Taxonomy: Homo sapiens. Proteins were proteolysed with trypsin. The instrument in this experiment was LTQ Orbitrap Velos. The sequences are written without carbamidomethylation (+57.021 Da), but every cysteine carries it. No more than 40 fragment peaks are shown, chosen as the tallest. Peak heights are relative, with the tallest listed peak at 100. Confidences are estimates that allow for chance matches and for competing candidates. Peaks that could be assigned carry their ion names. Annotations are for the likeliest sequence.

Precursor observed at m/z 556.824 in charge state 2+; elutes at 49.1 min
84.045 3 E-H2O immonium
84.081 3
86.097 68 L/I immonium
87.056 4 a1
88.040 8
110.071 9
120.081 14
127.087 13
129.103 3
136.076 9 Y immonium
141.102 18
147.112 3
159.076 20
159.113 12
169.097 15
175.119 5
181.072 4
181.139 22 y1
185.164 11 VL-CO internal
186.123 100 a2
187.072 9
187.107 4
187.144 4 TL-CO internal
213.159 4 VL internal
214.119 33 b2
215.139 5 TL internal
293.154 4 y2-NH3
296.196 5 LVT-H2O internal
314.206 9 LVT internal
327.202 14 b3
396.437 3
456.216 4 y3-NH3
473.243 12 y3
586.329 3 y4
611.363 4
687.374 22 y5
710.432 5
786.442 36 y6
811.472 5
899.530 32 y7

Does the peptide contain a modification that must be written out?
Yep: a heavy SILAC label on R9.

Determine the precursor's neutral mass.
From (m/z − 1.00728) × 2 we get 1111.633 Da.

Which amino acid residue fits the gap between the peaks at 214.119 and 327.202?
The peaks are 113.083 apart, matching leucine or isoleucine (L/I) with residue mass 113.084.

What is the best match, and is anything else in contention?
NVLVTLYER(+6.02)
Assignment confidence: 0.99

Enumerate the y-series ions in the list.
y1, y3, y4, y5, y6 and y7.

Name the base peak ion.
Identity of m/z 186.123: a2 - the first 2 residues (NV), charge 1+, minus CO.